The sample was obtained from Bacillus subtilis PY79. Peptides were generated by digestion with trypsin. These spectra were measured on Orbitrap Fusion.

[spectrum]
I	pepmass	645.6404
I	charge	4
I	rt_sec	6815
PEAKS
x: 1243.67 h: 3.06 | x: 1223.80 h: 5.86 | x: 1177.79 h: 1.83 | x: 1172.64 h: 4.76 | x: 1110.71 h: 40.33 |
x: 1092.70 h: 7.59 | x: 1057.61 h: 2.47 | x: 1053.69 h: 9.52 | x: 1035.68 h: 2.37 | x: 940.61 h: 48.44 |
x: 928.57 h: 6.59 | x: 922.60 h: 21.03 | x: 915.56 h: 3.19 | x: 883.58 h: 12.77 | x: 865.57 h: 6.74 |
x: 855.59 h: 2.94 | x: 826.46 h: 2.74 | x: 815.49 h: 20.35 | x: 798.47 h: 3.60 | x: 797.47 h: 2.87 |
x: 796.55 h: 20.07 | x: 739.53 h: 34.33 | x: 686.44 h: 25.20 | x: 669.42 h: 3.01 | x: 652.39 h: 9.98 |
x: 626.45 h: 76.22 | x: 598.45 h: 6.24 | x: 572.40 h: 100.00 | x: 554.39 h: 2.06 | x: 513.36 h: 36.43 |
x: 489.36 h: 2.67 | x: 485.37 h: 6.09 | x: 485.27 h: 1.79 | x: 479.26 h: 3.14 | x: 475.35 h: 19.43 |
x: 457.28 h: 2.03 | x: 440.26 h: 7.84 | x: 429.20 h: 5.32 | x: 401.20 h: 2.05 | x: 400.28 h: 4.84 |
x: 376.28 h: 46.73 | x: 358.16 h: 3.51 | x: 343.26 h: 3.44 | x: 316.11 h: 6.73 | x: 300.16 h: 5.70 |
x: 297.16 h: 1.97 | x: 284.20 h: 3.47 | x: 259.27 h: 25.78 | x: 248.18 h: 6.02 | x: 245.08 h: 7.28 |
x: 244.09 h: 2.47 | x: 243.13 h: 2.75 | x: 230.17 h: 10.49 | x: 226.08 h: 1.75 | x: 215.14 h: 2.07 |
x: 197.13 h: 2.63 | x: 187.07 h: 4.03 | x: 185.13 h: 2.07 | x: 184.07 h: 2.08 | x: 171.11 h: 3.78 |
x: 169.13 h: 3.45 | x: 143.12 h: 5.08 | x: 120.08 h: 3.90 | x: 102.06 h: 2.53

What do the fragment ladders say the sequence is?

For the precursor at m/z 645.6404 in charge state 4+, the neutral mass is 2578.532 Da.

The y series goes from the C-terminus, and its starting value is water plus a proton (19.018):
y1 376.28: +357.26 = K(+229.16)
y2 475.35: +99.07 = V
y3 572.40: +97.05 = P
y4 686.44: +114.04 = N
y5 815.49: +129.05 = E
y6 928.57: +113.08 = L/I
y7 1057.61: +129.04 = E
y8 1172.64: +115.03 = D
y9 1243.67: +71.03 = A
From the end of the y ladder to the whole peptide (MH+): 1335.87 = an unassigned stretch

Here is the b series, read from the N-terminus and starting from a proton (1.007):
b1 343.26: +342.25 = L/I with the terminal +229.16
b2 400.28: +57.02 = G
b3 513.36: +113.08 = L/I
b4 626.45: +113.09 = L/I
b5 739.53: +113.08 = L/I
b6 796.55: +57.02 = G
b7 883.58: +87.03 = S
b8 940.61: +57.03 = G
b9 1053.69: +113.08 = L/I
b10 1110.71: +57.02 = G
b11 1223.80: +113.09 = L/I

b 1223.80 plus y 1243.67 differs from the neutral mass plus two protons by 113.08 = L/I

The spectrum is assigned to (+229.16)-IGLILGSGLGILADEIENPVK(+229.16), calculated mass 2578.535 Da. The ladders do not distinguish L from I.

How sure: 0.99
Fragment annotation:
- y3, 572.40
- b4, 626.45
- b8, 940.61
- y1, 376.28
- b10, 1110.71
- b3, 513.36
- b5, 739.53
- y4, 686.44
- b8-18, 922.60
- y5, 815.49
- b6, 796.55
- y2, 475.35
- b7, 883.58
- whole tag, 230.17
- b9, 1053.69
- b10-18, 1092.70
- internal DE, 245.08
- b7-18, 865.57
- internal ADE, 316.11
- y6, 928.57
- a4, 598.45
- a3, 485.37
- b11, 1223.80
- internal LAD, 300.16
- internal LADE, 429.20
- internal GL-28, 143.12
- b2, 400.28
- y8, 1172.64
- internal AD, 187.07
- internal GL, 171.11
- y5-17, 798.47
- internal DEI, 358.16
- internal GLI, 284.20
- internal PV-28, 169.13
- b1, 343.26
- y9, 1243.67
- y4-17, 669.42
- a7, 855.59
- y5-18, 797.47
- internal EI, 243.13
- internal PV, 197.13
- E immonium, 102.06
- y7, 1057.61
- internal EN, 244.09
- b9-18, 1035.68
- internal LA, 185.13
- internal EI-28, 215.14
- y3-18, 554.39
- internal EN-18, 226.08